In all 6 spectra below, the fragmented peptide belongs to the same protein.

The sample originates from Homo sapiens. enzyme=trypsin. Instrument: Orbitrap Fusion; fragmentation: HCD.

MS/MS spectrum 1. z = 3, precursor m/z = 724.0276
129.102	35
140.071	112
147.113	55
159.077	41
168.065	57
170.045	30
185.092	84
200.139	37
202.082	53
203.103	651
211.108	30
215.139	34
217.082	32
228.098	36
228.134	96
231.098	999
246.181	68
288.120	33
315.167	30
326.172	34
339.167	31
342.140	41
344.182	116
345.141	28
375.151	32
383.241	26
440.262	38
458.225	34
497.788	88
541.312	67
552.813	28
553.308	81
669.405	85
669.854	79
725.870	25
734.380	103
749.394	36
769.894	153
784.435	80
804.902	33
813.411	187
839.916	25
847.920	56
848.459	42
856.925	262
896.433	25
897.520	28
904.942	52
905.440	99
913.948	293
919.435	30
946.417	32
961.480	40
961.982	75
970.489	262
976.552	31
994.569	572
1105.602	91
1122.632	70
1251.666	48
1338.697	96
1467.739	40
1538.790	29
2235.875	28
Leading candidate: TELNSSAESEQPLDKTGHVK (confidence 99%)
Annotation: y1+ = 147.113 | y2+ = 246.181 | y3+ = 383.241 | y4+ = 440.262 | y5+ = 541.312 | y6+ = 669.405 | y7+ = 784.435 | y8+ = 897.520 | y9+ = 994.569 | y9++ = 497.788 | y10+ = 1122.632 | y11+ = 1251.666 | y12+ = 1338.697 | y12++ = 669.854 | y13+ = 1467.739 | y13++ = 734.380 | y14+ = 1538.790 | y14++ = 769.894 | y15++ = 813.411 | y16++ = 856.925 | y17++ = 913.948 | y18++ = 970.489 | b2+ = 231.098 | b3+ = 344.182 | b4+ = 458.225 | y1-H2O+ = 129.102 | y9-H2O+ = 976.552 | y10-NH3+ = 1105.602 | y10-H2O++ = 552.813 | y10-NH3++ = 553.308 | y15-NH3++ = 804.902 | y16-H2O++ = 847.920 | y17-H2O++ = 904.942 | y17-NH3++ = 905.440 | y18-H2O++ = 961.480 | y18-NH3++ = 961.982 | b3-H2O+ = 326.172 | a2+ = 203.103 | int. SA = 159.077 | int. LN-CO = 200.139 | int. NS = 202.082 | int. ES = 217.082 | int. LN = 228.134 | int. SAE = 288.120 | int. LNS = 315.167 | int. SEQ = 345.141 | int. SSAE = 375.151

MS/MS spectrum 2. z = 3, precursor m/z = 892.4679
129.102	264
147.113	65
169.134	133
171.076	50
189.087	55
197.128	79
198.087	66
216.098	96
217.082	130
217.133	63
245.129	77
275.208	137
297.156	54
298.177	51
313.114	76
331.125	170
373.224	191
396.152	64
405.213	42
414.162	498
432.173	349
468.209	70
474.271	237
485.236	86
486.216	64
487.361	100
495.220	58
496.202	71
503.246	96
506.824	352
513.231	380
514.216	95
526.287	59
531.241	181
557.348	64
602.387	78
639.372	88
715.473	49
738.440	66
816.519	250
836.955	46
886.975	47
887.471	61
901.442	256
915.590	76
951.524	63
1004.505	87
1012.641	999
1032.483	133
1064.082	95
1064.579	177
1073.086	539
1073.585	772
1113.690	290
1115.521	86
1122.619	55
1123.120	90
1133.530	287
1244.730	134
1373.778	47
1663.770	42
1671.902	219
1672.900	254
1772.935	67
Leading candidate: TDNTVPFKTPSNEMTPVTIDLVKK (confidence 99%)
Annotation: y1+ = 147.113 | y2+ = 275.208 | y4+ = 487.361 | y5+ = 602.387 | y6+ = 715.473 | y7+ = 816.519 | y8+ = 915.590 | y9+ = 1012.641 | y9++ = 506.824 | y10+ = 1113.690 | y10++ = 557.348 | y11+ = 1244.730 | y12+ = 1373.778 | y15+ = 1671.902 | y16+ = 1772.935 | y16++ = 886.975 | y19++ = 1073.086 | y20++ = 1122.619 | b2+ = 217.082 | b3+ = 331.125 | b4+ = 432.173 | b5+ = 531.241 | b9+ = 1004.505 | b15+ = 1663.770 | y1-H2O+ = 129.102 | y19-H2O++ = 1064.082 | y19-NH3++ = 1064.579 | b3-H2O+ = 313.114 | b4-H2O+ = 414.162 | b5-H2O+ = 513.231 | b5-NH3+ = 514.216 | a2+ = 189.087 | a5+ = 503.246 | int. VP-CO = 169.134 | int. VP = 197.128 | int. NT-H2O = 198.087 | int. NT = 216.098 | int. PF-CO = 217.133 | int. PF = 245.129 | int. TVP = 298.177 | int. PFK = 373.224 | int. PFKT = 474.271 | int. PVTID = 526.287 | int. PVTIDL = 639.372 | y16++ isotope = 887.471 | y19++ isotope = 1073.585 | y20++ isotope = 1123.120 | y15+ isotope = 1672.900

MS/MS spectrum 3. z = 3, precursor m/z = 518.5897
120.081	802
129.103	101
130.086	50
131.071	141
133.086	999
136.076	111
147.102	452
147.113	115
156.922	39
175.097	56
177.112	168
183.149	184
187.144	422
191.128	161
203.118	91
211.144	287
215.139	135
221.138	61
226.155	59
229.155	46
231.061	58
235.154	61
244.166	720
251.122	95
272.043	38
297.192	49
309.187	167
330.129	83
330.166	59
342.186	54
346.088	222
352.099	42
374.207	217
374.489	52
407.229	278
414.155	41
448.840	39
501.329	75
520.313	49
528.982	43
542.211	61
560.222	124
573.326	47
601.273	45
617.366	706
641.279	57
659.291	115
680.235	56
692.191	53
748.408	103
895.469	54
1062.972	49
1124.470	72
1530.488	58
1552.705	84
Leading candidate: TLDDDVFMPLYPK (confidence 99%)
Annotation: y1+ = 147.113 | y2+ = 244.166 | y3+ = 407.229 | y4+ = 520.313 | y5+ = 617.366 | y5++ = 309.187 | y6+ = 748.408 | y7+ = 895.469 | b2+ = 215.139 | b3+ = 330.166 | b5+ = 560.222 | b6+ = 659.291 | y1-H2O+ = 129.103 | y1-NH3+ = 130.086 | y2-H2O+ = 226.155 | b5-H2O+ = 542.211 | b6-H2O+ = 641.279 | a2+ = 187.144 | int. PL-CO = 183.149 | int. PL = 211.144 | int. DD = 231.061 | int. DDV = 330.129 | int. MPL = 342.186 | int. DDD = 346.088 | int. PLY = 374.207 | imm F = 120.081 | imm Y = 136.076

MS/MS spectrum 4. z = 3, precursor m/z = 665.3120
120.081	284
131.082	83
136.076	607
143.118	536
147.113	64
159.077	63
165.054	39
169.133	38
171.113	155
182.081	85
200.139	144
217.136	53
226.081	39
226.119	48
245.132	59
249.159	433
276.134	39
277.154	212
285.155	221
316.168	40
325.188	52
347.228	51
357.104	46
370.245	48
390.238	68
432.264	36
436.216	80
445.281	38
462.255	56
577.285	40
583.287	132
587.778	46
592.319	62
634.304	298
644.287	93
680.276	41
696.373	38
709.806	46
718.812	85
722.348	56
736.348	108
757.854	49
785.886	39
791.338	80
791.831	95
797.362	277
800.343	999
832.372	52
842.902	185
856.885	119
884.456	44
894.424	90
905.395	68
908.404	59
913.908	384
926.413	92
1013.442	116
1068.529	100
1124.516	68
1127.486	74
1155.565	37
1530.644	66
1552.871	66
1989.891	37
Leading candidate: YILMAFQNSEYGDDSIK (confidence 99%)
Annotation: y1+ = 147.113 | y3+ = 347.228 | y4+ = 462.255 | y5+ = 577.285 | y6+ = 634.304 | y7+ = 797.362 | y8+ = 926.413 | y9+ = 1013.442 | y10+ = 1127.486 | b2+ = 277.154 | b3+ = 390.238 | b5+ = 592.319 | b9+ = 1068.529 | y8-H2O+ = 908.404 | a2+ = 249.159 | int. LMA = 316.168 | imm F = 120.081 | imm Y = 136.076

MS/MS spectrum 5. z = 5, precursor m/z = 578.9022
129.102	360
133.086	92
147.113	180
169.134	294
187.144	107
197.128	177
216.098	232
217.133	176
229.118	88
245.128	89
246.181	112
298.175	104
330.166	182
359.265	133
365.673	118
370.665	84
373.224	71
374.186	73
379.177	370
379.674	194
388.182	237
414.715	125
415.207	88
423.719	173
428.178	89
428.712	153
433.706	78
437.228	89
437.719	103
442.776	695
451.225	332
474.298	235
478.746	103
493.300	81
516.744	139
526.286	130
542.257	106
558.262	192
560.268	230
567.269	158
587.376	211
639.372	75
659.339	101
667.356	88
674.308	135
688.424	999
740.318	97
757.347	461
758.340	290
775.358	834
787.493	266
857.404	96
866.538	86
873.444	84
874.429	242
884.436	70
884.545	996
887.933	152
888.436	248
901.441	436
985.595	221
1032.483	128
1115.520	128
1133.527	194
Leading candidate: SQKTDNTVPFKTPSNEMTPVTIDLVK (confidence 99%)
Annotation: y1+ = 147.113 | y2+ = 246.181 | y3+ = 359.265 | y5+ = 587.376 | y6+ = 688.424 | y7+ = 787.493 | y8+ = 884.545 | y8++ = 442.776 | y9+ = 985.595 | y9++ = 493.300 | b2+ = 216.098 | b5+ = 560.268 | b6+ = 674.308 | b7+ = 775.358 | b7++ = 388.182 | b8+ = 874.429 | b8++ = 437.719 | b16++ = 887.933 | y1-H2O+ = 129.102 | y8-H2O+ = 866.538 | b5-H2O+ = 542.257 | b7-H2O+ = 757.347 | b7-H2O++ = 379.177 | b8-NH3+ = 857.404 | b8-H2O++ = 428.712 | int. VP-CO = 169.134 | int. VP = 197.128 | int. PF-CO = 217.133 | int. ID = 229.118 | int. PF = 245.128 | int. TVP = 298.175 | int. TID = 330.166 | int. PFK = 373.224 | int. PSNE = 428.178 | int. PVTID = 526.286 | int. PVTIDL = 639.372 | b16++ isotope = 888.436

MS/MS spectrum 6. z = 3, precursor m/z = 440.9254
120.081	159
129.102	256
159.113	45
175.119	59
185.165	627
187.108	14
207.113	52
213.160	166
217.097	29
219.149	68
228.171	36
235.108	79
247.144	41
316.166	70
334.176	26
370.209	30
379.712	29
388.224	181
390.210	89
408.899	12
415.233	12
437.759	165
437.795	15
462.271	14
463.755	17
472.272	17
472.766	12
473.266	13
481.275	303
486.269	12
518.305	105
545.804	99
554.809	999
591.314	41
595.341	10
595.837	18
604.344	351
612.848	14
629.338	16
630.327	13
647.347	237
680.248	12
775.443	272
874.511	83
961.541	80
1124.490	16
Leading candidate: IVFSVKEKSQR (confidence 99%)
Annotation: y1+ = 175.119 | y3+ = 390.210 | y4+ = 518.305 | y5+ = 647.347 | y6+ = 775.443 | y6++ = 388.224 | y7+ = 874.511 | y7++ = 437.759 | y8+ = 961.541 | y8++ = 481.275 | y9++ = 554.809 | y9+++ = 370.209 | y10++ = 604.344 | b2+ = 213.160 | y5-H2O+ = 629.338 | y5-NH3+ = 630.327 | y6-NH3++ = 379.712 | y8-H2O++ = 472.272 | y8-NH3++ = 472.766 | y9-H2O++ = 545.804 | y10-H2O++ = 595.341 | a2+ = 185.165 | int. SV-CO = 159.113 | int. SV = 187.108 | int. FS-CO = 207.113 | int. FS-H2O = 217.097 | int. VF-CO = 219.149 | int. VK = 228.171 | int. FS = 235.108 | int. VF = 247.144 | int. VFS-H2O = 316.166 | int. VFS = 334.176 | int. FSVK = 462.271 | imm F = 120.081 | y8-NH3++ isotope = 473.266

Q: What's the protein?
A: PAX3- and PAX7-binding protein 1 (PAXBP1, Q9Y5B6).

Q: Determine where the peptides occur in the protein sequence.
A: TELNSSAESEQPLDKTGHVK (150-169), IVFSVKEKSQR (273-283), SQKTDNTVPFKTPSNEMTPVTIDLVK (367-392), TDNTVPFKTPSNEMTPVTIDLVKK (370-393), TLDDDVFMPLYPK (743-755), YILMAFQNSEYGDDSIK (807-823).

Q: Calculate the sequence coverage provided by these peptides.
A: 88 of its 917 residues (10%).